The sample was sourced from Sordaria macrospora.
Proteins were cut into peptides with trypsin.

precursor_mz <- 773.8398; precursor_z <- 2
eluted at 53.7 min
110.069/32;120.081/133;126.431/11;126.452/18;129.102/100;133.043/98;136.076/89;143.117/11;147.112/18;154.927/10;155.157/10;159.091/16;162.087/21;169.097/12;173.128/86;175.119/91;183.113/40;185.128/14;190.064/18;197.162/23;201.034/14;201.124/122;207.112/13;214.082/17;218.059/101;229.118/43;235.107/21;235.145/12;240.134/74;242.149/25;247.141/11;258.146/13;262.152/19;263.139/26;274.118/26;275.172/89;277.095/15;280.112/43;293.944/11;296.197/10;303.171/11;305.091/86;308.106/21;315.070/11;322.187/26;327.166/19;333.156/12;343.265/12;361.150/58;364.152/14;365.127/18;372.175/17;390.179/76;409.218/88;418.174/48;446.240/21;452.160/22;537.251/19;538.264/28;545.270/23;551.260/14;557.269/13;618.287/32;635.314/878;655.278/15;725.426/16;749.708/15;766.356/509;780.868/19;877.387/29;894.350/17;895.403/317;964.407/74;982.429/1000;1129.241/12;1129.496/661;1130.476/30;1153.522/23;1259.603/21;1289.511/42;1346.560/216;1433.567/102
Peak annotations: 175.12 (y1 +R), 322.19 (y2 +F), 409.22 (y3 +S), 538.26 (y4 +E), 635.31 (y5 +P), 766.36 (y6 +M), 895.40 (y7 +E), 982.43 (y8 +S), 1129.50 (y9 +F), 1289.51 (y10 +C[Carbamidomethyl]), 1346.56 (y11 +G), 1433.57 (y12 +S), 201.12 (b2 +LS), 258.15 (b3 +G), 418.17 (b4 +C[Carbamidomethyl]), 618.29 (y5-NH3), 877.39 (y7-H2O), 964.41 (y8-H2O), 183.11 (b2-H2O), 240.13 (b3-H2O), 894.35 (b8-H2O), 173.13 (a2), 390.18 (a4), 190.06 (internal GC[Carbamidomethyl]-CO), 207.11 (internal FS-CO), 218.06 (internal GC[Carbamidomethyl]), 235.11 (internal FS), 280.11 (internal C[Carbamidomethyl]F-CO), 305.09 (internal SGC[Carbamidomethyl]), 308.11 (internal C[Carbamidomethyl]F), 364.15 (internal FSE), 365.13 (internal GC[Carbamidomethyl]F), 452.16 (internal SGC[Carbamidomethyl]F), 120.08 (immonium F), 133.04 (immonium C(cam))
Candidate peptides:
* LSGC[Carbamidomethyl]FSEMPESFR [near certain, 99%]
Modified residues: carbamidomethylation on C4 | Precursor mass error: +3.8 ppm | Intensity explained: 83% | Source protein: Amidohydrolase-related domain-containing protein (SMACR_03114, A0A8S9A0P8) | Order not fixed by the main ion series: none